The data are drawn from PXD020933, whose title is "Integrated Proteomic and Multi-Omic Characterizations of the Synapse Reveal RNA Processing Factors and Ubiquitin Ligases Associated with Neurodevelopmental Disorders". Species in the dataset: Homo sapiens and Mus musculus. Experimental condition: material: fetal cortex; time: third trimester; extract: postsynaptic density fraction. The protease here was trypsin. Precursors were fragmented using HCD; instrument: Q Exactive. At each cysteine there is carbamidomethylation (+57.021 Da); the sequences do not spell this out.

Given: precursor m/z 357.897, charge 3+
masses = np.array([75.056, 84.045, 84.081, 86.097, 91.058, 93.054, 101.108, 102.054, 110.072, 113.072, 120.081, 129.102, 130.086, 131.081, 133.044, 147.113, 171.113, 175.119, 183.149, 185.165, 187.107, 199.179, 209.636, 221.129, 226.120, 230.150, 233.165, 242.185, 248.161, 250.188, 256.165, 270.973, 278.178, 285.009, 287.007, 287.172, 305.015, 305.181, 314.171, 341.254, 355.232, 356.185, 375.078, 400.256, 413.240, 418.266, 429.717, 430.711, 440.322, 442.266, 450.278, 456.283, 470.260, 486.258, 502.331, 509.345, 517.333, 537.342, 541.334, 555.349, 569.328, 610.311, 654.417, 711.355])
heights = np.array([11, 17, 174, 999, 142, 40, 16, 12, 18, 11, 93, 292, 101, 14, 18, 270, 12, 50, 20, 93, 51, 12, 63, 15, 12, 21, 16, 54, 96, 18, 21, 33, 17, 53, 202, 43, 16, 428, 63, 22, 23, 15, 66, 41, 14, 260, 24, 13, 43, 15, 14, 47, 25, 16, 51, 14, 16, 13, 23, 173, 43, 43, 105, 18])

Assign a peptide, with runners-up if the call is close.
LKVVDVIGTK
Chance of being right: 99%

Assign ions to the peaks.
86.097 (imm L/I), 305.181 (y3+), 129.102 (y1-H2O+), 147.113 (y1+), 418.266 (y4+), 84.081 (imm K-NH3), 555.349 (b5+), 654.417 (b6+), 130.086 (y1-NH3+), 248.161 (y2+), 209.636 (y4++), 314.171 (int(VVD)), 242.185 (b2+), 440.322 (b4+), 287.172 (y3-H2O+), 400.256 (y4-H2O+), 341.254 (b3+), 230.150 (y2-H2O+), 278.178 (b5++), 517.333 (y5+), 101.108 (imm K), 442.266 (int(KVVD)), 413.240 (int(VVDV)), 537.342 (b5-H2O+), 171.113 (int(IG))

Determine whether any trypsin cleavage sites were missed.
1, after K2.

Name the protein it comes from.
cAMP-dependent protein kinase type II-beta regulatory subunit (PRKAR2B, P31323, Homo sapiens), residues 286 to 295 (shared; other genes: 1).